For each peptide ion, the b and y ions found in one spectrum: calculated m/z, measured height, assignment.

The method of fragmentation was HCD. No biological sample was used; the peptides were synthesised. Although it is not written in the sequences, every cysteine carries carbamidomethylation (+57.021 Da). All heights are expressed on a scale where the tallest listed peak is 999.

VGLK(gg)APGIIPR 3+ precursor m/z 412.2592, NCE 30
555.3613 , 999 "y5+"
652.4141 , 899 "y6+"
272.1717 , 639 "y2+"
385.2558 , 519 "y3+"
326.7107 , 450 "y6++"
723.4512 , 290 "y7+"
583.3562 , 280 "b5+"
498.3398 , 260 "y4+"
175.1190 , 250 "y1+"
737.4304 , 140 "b7+"
850.5145 , 100 "b8+"
482.3029 , 90 "b9++"
512.3191 , 80 "b4+"
157.0972 , 70 "b2+"
270.1812 , 50 "b3+"
278.1843 , 50 "y5++"
483.2982 , 50 "y8++"
193.1315 , 30 "y3++"
249.6736 , 30 "y4++"
680.4090 , 30 "b6+"
539.8402 , 20 "y9++"
965.5891 , 20 "y8+"
256.6632 , 10 "b4++"
340.7081 , 10 "b6++"

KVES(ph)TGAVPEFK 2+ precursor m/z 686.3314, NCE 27
520.2766 , 999 "y4+"
294.1812 , 480 "y2+"
852.3863 , 430 "b8+"
147.1128 , 220 "y1+"
619.3450 , 150 "y5+"
747.4036 , 120 "y7+"
848.4512 , 120 "y8+"
1078.4817 , 110 "b10+"
1243.5607 , 80 "y11+"
423.2238 , 70 "y3+"
228.1707 , 60 "b2+"
357.2133 , 60 "b3+"
1144.4922 , 60 "y10+"

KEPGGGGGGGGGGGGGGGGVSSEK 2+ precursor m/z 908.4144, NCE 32
779.8456 , 999 "y22++"
450.2195 , 100 "y4+"
770.8404 , 100 "b22++"
1558.6841 , 70 "y22+"
258.1448 , 50 "b2+"
363.1874 , 50 "y3+"
147.1128 , 40 "y1+"
891.4166 , 40 "y11+"
948.4381 , 40 "y12+"
1233.5454 , 40 "y17+"
1005.4596 , 30 "y13+"
1062.4811 , 30 "y14+"
1119.5026 , 30 "y15+"
1290.5669 , 30 "y18+"
1347.5884 , 30 "y19+"
1461.6313 , 30 "y21+"
276.1554 , 20 "y2+"
469.2405 , 20 "b5+"
606.3093 , 20 "y6+"
634.2742 , 20 "b19++"
663.3308 , 20 "y7+"
702.8085 , 20 "y20++"
720.3522 , 20 "y8+"
731.3193 , 20 "y21++"
777.3737 , 20 "y9+"
834.3952 , 20 "y10+"
844.3669 , 20 "y23++"
1176.5239 , 20 "y16+"
1404.6099 , 20 "y20+"
412.2191 , 10 "b4+"
1366.6094 , 10 "b20+"
1540.6735 , 10 "b22+"

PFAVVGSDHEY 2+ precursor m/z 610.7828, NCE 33
316.1656 , 999 "b3+"
245.1284 , 729 "b2+"
806.3315 , 609 "y7+"
707.2631 , 549 "y6+"
976.4371 , 529 "y9+"
415.2340 , 360 "b4+"
905.4000 , 290 "y8+"
448.1827 , 270 "y3+"
1123.5055 , 200 "y10+"
650.2416 , 90 "y5+"
455.7245 , 70 "b9++"
514.3024 , 70 "b5+"
520.2458 , 70 "b10++"
563.2096 , 70 "y4+"
773.3828 , 50 "b8+"
182.0812 , 30 "y1+"
910.4418 , 20 "b9+"
311.1237 , 10 "y2+"

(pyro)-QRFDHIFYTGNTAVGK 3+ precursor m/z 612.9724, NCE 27
667.2947 , 999 "b5+"
390.6930 , 699 "b6++"
464.2272 , 649 "b7++"
334.1510 , 569 "b5++"
1057.5312 , 569 "y10+"
910.4629 , 559 "y9+"
747.3995 , 490 "y8+"
646.3519 , 300 "y7+"
545.7589 , 240 "b8++"
204.1343 , 230 "y2+"
780.3787 , 220 "b6+"
732.3387 , 160 "b12++"
681.8149 , 110 "b11++"
596.2827 , 100 "b9++"
303.2027 , 90 "y3+"
767.8573 , 90 "b13++"
927.4471 , 90 "b7+"
530.2358 , 80 "b4+"
817.3915 , 60 "b14++"
147.1128 , 50 "y1+"
589.3304 , 50 "y6+"
374.2398 , 40 "y4+"
529.2693 , 40 "y10++"
1090.5105 , 40 "b8+"
455.7351 , 30 "y9++"
624.7935 , 30 "b10++"
845.9023 , 30 "b15++"
1170.6154 , 30 "y11+"
268.1404 , 20 "b2+"
475.2875 , 20 "y5+"
585.8113 , 20 "y11++"
1534.7074 , 20 "b13+"

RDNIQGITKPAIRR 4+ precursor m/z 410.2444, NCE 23
506.3247 , 999 "y9++"
386.1783 , 362 "b3+"
421.2720 , 310 "y7++"
499.2623 , 276 "b4+"
570.3540 , 207 "y10++"
477.8140 , 86 "y8++"
684.3423 , 69 "b6+"
337.8856 , 52 "y9+++"
306.7007 , 34 "y5++"
314.1641 , 34 "b5++"
342.6748 , 34 "b6++"
370.7481 , 34 "y6++"
380.5718 , 34 "y10+++"
627.3209 , 34 "b5+"
175.1190 , 17 "y1+"
250.1348 , 17 "b4++"
281.1837 , 17 "y7+++"
318.8784 , 17 "y8+++"
612.3940 , 17 "y5+"

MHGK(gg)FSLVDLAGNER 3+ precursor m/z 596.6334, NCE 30
774.3741 , 999 "y7+"
546.2631 , 829 "y5+"
475.2259 , 609 "y4+"
659.3471 , 410 "y6+"
873.4424 , 270 "y8+"
269.1067 , 210 "b2+"
493.7669 , 210 "y9++"
915.4506 , 210 "b7+"
565.2766 , 140 "b9++"
458.2289 , 100 "b7++"
1129.5459 , 90 "b9+"
715.3344 , 80 "b5+"
802.3665 , 70 "b6+"
175.1190 , 60 "y1+"
568.2661 , 60 "b4+"
507.7631 , 50 "b8++"
986.5266 , 50 "y9+"
1014.5189 , 50 "b8+"
330.1772 , 40 "y6++"
401.6869 , 40 "b6++"
418.2045 , 40 "y3+"
621.8186 , 30 "b10++"
326.1281 , 20 "b3+"
437.2249 , 20 "y8++"
828.9263 , 20 "y14++"
1073.5586 , 20 "y10+"
273.6352 , 10 "y5++"
304.1616 , 10 "y2+"
387.6907 , 10 "y7++"
760.3968 , 10 "y13++"
1220.6270 , 10 "y11+"

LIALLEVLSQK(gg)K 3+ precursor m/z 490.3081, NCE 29
604.3413 , 999 "y4+"
717.4254 , 639 "y5+"
227.1754 , 360 "b2+"
298.2125 , 340 "b3+"
816.4938 , 340 "y6+"
945.5364 , 290 "y7+"
389.2507 , 180 "y2+"
653.4232 , 170 "b6+"
411.2966 , 150 "b4+"
517.3093 , 130 "y3+"
621.8745 , 130 "y10++"
1058.6205 , 130 "y8+"
529.8138 , 100 "y8++"
359.2163 , 70 "y5++"
524.3807 , 70 "b5+"
752.4916 , 70 "b7+"
147.1128 , 60 "y1+"
586.3559 , 60 "y9++"
302.6743 , 40 "y4++"
678.4165 , 40 "y11++"
408.7505 , 30 "y6++"
473.2718 , 30 "y7++"

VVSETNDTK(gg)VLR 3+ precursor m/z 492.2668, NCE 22
638.8282 , 999 "y10++"
199.1441 , 180 "b2+"
688.3624 , 140 "y11++"
530.7909 , 110 "y8++"
595.3122 , 40 "y9++"
730.4570 , 40 "y5+"
175.1190 , 30 "y1+"
288.2030 , 30 "y2+"
387.2714 , 30 "y3+"
845.4839 , 30 "y6+"
959.5269 , 30 "y7+"
365.7321 , 20 "y5++"
1060.5746 , 20 "y8+"
286.1761 , 10 "b3+"

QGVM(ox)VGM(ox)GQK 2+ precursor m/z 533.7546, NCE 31
536.2497 , 999 "y5+"
635.3181 , 579 "y6+"
782.3535 , 370 "y7+"
147.1128 , 280 "y1+"
332.1928 , 200 "y3+"
391.6804 , 200 "y7++"
186.0873 , 180 "b2+"
285.1557 , 170 "b3+"
938.4434 , 130 "y9+"
441.2146 , 90 "y8++"
479.2282 , 80 "y4+"
432.1911 , 70 "b4+"
881.4219 , 70 "y8+"
275.1714 , 50 "y2+"

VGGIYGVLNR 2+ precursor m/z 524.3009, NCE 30
721.3992 , 999 "y6+"
558.3358 , 519 "y5+"
948.5261 , 270 "y9+"
214.1186 , 250 "b3+"
402.2459 , 120 "y3+"
891.5047 , 120 "y8+"
157.0972 , 100 "b2+"
327.2027 , 100 "b4+"
361.2032 , 60 "y6++"
501.3144 , 60 "y4+"
289.1619 , 40 "y2+"
834.4832 , 40 "y7+"
175.1190 , 30 "y1+"
490.2660 , 20 "b5+"
547.2875 , 20 "b6+"
417.7452 , 10 "y7++"

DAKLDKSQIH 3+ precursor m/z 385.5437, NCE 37
156.0768 , 999 "y1+"
269.1608 , 180 "y2+"
484.2514 , 140 "y4+"
428.2504 , 60 "b4+"
727.3734 , 60 "y6+"
364.1903 , 40 "y6++"
420.7323 , 40 "y7++"
612.3464 , 40 "y5+"
187.0713 , 30 "b2+"
306.6768 , 30 "y5++"
484.7798 , 30 "y8++"
543.2773 , 30 "b5+"
840.4574 , 30 "y7+"
315.1663 , 20 "b3+"
397.2194 , 20 "y3+"

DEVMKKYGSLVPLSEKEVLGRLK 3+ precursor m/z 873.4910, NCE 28
684.9141 , 999 "y12++"
944.5488 , 480 "y17++"
344.1452 , 450 "b3+"
1008.5963 , 380 "y18++"
245.0768 , 370 "b2+"
863.0171 , 270 "y16++"
814.5145 , 230 "y7+"
1368.8209 , 210 "y12+"
1250.6449 , 180 "b11+"
731.3756 , 150 "b6+"
1072.6437 , 150 "y19++"
473.3195 , 130 "y4+"
1158.6841 , 110 "y10+"
471.8084 , 100 "y8++"
894.4390 , 100 "b7+"
902.9793 , 100 "b16++"
942.6095 , 100 "y8+"
475.1857 , 90 "b4+"
579.8457 , 90 "y10++"
586.4035 , 90 "y5+"
734.4483 , 70 "y13++"
1138.1639 , 70 "y20++"
625.8261 , 60 "b11++"
834.5063 , 60 "y15++"
1071.6521 , 60 "y9+"
147.1128 , 50 "y1+"
730.8945 , 50 "b13++"
1017.0348 , 50 "b18++"
838.9318 , 40 "b15++"
967.5006 , 40 "b17++"
1151.5765 , 40 "b10+"
260.1969 , 30 "y2+"
1271.7682 , 30 "y11+"
416.2980 , 20 "y3+"
536.3297 , 20 "y9++"
636.3877 , 20 "y11++"
1038.4924 , 20 "b9+"

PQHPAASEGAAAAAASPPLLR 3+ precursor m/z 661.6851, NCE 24
544.7596 , 999 "b12++"
580.2782 , 940 "b13++"
595.3926 , 764 "y5+"
682.4246 , 705 "y6+"
753.4617 , 705 "y7+"
509.2411 , 646 "b11++"
615.7968 , 646 "b14++"
824.4988 , 529 "y8+"
473.7225 , 294 "b10++"
651.3153 , 294 "b15++"
895.5359 , 294 "y9+"
694.8313 , 176 "b16++"
298.2000 , 118 "y5++"
438.2039 , 118 "b9++"
602.3045 , 118 "b6+"
946.4377 , 118 "b10+"
966.5731 , 118 "y10+"
1017.4749 , 118 "b11+"
226.1186 , 59 "b2+"
531.2674 , 59 "b5+"
1088.5120 , 59 "b12+"